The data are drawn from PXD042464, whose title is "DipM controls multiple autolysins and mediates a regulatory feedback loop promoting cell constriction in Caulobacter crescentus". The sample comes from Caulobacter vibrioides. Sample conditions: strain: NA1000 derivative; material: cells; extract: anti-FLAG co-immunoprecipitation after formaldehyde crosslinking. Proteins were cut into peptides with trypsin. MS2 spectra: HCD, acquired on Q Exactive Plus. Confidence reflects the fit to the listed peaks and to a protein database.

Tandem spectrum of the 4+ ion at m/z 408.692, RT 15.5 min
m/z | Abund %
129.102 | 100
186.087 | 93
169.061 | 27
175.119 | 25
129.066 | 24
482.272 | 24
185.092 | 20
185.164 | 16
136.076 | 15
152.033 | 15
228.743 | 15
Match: GQAEQQMDAQAADLR (tentative)
Ions assigned: 175.119: y(1) | 186.087: b(2) | 169.061: b(2)-NH3